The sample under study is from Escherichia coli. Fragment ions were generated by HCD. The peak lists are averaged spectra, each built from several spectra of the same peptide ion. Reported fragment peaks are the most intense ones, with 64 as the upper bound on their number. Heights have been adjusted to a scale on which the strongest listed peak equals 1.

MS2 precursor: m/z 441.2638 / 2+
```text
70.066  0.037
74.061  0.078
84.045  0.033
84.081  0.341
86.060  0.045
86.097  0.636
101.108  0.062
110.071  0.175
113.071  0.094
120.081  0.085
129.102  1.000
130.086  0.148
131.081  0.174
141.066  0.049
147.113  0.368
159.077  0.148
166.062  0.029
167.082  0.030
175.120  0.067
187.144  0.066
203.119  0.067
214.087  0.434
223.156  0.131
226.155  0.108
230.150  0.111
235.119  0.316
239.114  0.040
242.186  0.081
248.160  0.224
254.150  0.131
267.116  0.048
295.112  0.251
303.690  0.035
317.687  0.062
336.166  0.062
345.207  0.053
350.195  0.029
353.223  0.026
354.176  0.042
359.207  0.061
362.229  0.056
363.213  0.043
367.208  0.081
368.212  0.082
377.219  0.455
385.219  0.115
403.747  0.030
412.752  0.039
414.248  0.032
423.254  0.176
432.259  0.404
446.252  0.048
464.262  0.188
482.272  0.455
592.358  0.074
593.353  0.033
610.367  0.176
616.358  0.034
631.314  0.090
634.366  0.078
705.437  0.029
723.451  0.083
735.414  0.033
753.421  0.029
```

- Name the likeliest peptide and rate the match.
  GTIKPHTK
Certainty: 0.99
Alternatives: none close

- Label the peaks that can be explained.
  - y1, 147.113
- y2, 248.160
- y3, 385.219
- y4, 482.272
- y5, 610.367
- y6, 723.451
- y6(2+), 362.229
- y7(2+), 412.752
- b2, 159.077
- b6, 634.366
- b6(2+), 317.687
- b7, 735.414
- b7(2+), 368.212
- y1-H2O, 129.102
- y1-NH3, 130.086
- y2-H2O, 230.150
- y3-H2O, 367.208
- y4-H2O, 464.262
- y5-H2O, 592.358
- y6-H2O, 705.437
- y6-H2O(2+), 353.223
- y7-H2O(2+), 403.747
- b2-H2O, 141.066
- b3-H2O, 254.150
- b6-H2O, 616.358
- b7-H2O(2+), 359.207
- a2, 131.081
- parent-H2O(2+), 432.259
- int. KP, 226.155
- int. PH, 235.119
- int. HT, 239.114
- int. IK, 242.186
- int. PHT, 336.166
- int. KPH, 363.213
- immonium P, 70.066
- immonium T, 74.061
- immonium K-NH3, 84.081
- immonium L/I, 86.097
- immonium K, 101.108
- immonium H, 110.071
- y5-H2O iso1, 593.353

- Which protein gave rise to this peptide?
  Elongation factor Tu 2 (tufB, P0CE48), residues 297 to 304 (not unique: other genes encoding it, 1).

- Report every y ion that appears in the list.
  y1, y2, y3, y4, y5, y6 and y7.